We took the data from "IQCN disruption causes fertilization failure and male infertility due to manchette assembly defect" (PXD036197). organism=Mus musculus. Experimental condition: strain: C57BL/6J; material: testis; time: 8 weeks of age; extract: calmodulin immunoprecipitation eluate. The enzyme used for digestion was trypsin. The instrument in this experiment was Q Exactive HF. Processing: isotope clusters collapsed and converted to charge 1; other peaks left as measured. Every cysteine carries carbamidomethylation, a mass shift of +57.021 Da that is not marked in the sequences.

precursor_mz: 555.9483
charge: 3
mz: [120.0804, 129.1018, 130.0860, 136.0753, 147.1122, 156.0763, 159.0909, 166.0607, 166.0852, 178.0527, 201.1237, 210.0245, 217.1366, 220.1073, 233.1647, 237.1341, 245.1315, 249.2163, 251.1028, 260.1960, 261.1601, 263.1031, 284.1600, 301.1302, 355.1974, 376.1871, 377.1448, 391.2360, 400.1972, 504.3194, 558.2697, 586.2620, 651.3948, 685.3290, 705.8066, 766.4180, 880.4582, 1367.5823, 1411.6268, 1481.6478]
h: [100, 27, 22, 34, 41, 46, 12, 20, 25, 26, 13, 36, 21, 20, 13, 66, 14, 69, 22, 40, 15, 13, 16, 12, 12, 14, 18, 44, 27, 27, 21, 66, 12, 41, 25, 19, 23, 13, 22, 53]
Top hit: VHYGEVTNDFIMLK [confident]
Modified residues: none; Molecular formula: C76H116N18O22S; Calculated monoisotopic mass: 1664.8232 Da; Explained intensity: 66%; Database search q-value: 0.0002; Residues the ladder does not order: V1-H2, G4-E5
Peaks accounted for:
147.1122 y1
260.1960 y2
391.2360 y3
504.3194 y4
651.3948 y5
766.4180 y6
880.4582 y7
237.1341 b2
400.1972 b3
586.2620 b5
685.3290 b6
129.1018 y1-H2O
130.0860 y1-NH3
220.1073 b4-H2O²⁺
558.2697 a5
201.1237 internal VT
217.1366 internal IM-CO
233.1647 internal FI-CO
245.1315 internal IM
261.1601 internal FI
263.1031 internal DF
301.1302 internal HY
376.1871 internal DFI
377.1448 internal NDF
120.0804 imm F
136.0753 imm Y